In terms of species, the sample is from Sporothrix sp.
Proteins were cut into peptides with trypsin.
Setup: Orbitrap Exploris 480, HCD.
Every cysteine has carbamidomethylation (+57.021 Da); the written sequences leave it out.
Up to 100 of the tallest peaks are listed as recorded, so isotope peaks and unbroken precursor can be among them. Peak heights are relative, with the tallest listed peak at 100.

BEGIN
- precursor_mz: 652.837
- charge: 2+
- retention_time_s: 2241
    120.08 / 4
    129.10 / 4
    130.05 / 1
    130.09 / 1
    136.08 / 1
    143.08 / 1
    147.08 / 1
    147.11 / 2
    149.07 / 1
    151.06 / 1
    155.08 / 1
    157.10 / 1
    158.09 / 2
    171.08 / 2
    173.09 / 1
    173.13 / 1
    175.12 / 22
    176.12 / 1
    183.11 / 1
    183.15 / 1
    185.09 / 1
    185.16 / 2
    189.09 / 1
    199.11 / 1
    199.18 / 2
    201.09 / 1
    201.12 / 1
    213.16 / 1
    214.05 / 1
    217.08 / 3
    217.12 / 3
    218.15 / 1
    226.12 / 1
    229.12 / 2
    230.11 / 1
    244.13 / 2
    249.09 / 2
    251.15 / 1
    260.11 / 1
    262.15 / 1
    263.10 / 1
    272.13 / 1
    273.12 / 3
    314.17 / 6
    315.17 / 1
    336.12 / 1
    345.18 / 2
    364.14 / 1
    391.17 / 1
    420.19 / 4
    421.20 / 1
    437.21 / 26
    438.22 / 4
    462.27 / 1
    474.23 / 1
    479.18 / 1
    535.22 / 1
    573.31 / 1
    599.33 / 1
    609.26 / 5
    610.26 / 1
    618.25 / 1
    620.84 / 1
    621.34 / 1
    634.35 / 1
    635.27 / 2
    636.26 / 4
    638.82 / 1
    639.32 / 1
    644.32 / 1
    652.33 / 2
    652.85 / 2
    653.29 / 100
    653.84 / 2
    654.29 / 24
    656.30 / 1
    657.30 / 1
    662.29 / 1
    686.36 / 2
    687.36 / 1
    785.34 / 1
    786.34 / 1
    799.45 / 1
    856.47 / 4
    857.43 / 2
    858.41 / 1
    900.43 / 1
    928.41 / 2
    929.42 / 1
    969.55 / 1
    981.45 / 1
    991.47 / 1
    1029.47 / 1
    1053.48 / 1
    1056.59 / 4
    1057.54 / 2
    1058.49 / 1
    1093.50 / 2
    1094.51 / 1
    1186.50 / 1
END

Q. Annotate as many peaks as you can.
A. 158.09 = y1-17; 175.12 = y1; 176.12 = y1 isotope; 185.09 = b2-64; 249.09 = b2; 262.15 = y2; 336.12 = b3; 462.27 = y4; 599.33 = y5; 620.84 = precursor-64^2+; 621.34 = precursor-64^2+ isotope; 644.32 = precursor-17^2+; 686.36 = y6; 687.36 = y6 isotope; 799.45 = y7; 856.47 = y8; 969.55 = y9; 1056.59 = y10

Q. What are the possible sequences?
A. TM[Oxidation]SLGLSHSLSR
Probability: 0.99

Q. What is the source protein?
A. Nucleolar protein 58 (NOP58, A0ABP0AKU7, Sporothrix eucalyptigena), residues 145 to 156 (other genes whose proteins hold it: 1).

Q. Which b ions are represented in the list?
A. b2 and b3.

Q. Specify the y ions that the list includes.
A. y1, y2, y4, y5, y6, y7, y8, y9 and y10.

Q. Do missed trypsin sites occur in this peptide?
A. Missed cleavages: none.